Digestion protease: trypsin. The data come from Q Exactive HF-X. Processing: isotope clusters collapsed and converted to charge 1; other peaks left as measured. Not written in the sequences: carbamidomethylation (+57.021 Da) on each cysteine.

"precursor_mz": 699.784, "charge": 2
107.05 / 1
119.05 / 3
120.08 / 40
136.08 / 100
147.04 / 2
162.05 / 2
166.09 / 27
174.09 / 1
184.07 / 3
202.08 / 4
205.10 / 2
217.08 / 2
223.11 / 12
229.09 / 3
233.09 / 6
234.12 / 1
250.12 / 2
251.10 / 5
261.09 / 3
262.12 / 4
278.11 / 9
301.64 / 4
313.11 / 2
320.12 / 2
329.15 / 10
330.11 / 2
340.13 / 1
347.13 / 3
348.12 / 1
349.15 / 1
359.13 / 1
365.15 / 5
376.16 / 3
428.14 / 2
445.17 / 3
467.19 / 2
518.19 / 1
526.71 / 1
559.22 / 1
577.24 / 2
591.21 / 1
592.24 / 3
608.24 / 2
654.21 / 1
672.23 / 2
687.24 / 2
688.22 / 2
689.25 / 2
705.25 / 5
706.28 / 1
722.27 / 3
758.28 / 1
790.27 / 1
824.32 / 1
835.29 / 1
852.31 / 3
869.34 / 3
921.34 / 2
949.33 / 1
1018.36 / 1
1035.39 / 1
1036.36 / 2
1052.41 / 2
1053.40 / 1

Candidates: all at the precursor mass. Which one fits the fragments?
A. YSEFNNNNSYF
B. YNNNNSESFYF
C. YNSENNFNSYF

Option: C; peptide: YNSENNFNSYF. Matched fragment ions of the b and y series: 4 for A, 3 for B and 7 for C.

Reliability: firm, 99%
Peak assignments:
- immonium Y, 136.08
- immonium F, 120.08
- y1, 166.09
- int. SY-CO, 223.11
- y2, 329.15
- b2, 278.11
- int. SY-H2O, 233.09
- b6-NH3, 705.25
- b3, 365.15
- int. SY, 251.10
- int. NS, 202.08
- int. NF, 262.12
- b7, 869.34
- int. NNF, 376.16
- b6, 722.27
- b7-NH3, 852.31
- int. NS-H2O, 184.07
- b2-NH3, 261.09
- int. NN, 229.09
- b3-H2O, 347.13
- int. NSEN, 445.17
- b9-H2O, 1052.41
- a2, 250.12
- int. SE, 217.08
- b5, 608.24
- b5-NH3, 591.21
- b9-NH3, 1053.40
- b3-NH3, 348.12
- int. NF-CO, 234.12
- int. NS-CO, 174.09
- int. FNS, 349.15